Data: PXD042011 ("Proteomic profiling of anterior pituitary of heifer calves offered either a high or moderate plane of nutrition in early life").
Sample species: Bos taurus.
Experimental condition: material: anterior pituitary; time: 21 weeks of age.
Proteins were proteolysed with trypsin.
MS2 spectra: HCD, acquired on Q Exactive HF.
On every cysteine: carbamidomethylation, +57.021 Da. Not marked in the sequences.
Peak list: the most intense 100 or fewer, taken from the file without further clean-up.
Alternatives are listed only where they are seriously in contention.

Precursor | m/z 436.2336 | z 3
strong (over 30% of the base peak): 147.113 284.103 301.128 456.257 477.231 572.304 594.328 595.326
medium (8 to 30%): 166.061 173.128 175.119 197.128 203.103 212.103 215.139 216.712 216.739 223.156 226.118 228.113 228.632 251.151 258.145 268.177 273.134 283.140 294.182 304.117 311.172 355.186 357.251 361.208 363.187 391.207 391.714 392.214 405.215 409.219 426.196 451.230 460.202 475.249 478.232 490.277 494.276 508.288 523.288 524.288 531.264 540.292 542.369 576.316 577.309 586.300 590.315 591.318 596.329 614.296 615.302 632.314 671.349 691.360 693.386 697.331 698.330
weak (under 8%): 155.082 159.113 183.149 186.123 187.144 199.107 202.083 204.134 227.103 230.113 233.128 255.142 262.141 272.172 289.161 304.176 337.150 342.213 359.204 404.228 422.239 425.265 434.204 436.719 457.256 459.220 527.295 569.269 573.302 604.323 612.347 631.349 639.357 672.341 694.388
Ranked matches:
  HIASVQGSAPSPR [99%]
Taxon: Bos taurus
Peak labels:
y1	175.119
a2	223.156
y4^2	228.632
b2	251.151
y2-NH3	255.142
y2	272.172
b3-H2O	304.176
y3	359.204
b4-H2O	391.207
b4	409.219
y4	456.257
b5-H2O	490.277
b5	508.288
y5	527.295
y12-H2O^2	576.316
y7	671.349
Likely interfering peptide: KRPETVATQFK/3 at m/z 435.58, with y1 147.113, y2 294.182, y3 422.239, y4 523.288, y5 594.328, b5 612.347